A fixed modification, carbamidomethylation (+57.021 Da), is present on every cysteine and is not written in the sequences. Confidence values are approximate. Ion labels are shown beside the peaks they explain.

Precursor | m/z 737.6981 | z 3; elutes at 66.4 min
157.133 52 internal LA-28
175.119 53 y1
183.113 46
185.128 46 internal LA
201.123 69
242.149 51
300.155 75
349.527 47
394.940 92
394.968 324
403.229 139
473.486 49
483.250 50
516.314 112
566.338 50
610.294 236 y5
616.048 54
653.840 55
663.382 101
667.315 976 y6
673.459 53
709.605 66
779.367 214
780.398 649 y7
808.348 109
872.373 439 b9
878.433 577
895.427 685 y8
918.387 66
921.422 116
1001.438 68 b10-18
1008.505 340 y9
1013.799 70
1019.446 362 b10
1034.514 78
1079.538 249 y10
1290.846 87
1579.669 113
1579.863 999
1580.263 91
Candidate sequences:
1. TPNGTETGNFLALDLGGTNYR (prob. 0.90)
Modifications: none | Molecular formula: C95H147N27O34 | Precursor mass error: +5.5 ppm | Explained intensity: 51% | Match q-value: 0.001 | Source protein: Hexokinase (Q26609) | Position in protein: 61-81 | Protein's organism: Schistosoma mansoni | Neutral mass: 2210.072 Da | Order not shown by the fragments: T1-N9, G17-Y20
Likely also present: LGEHNIDVLEGNEQFINAAK [z=3] - b3 300.155, y4 403.229, y5 516.314, y6 663.382, b7 779.367, b8 878.433

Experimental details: Taxon: Schistosoma mansoni. Sample conditions: material: esophageal fragment of adult worm; time: adult, 45 days after mouse infection. The sample was digested using trypsin. Mass spectrometer used: Q Exactive HF.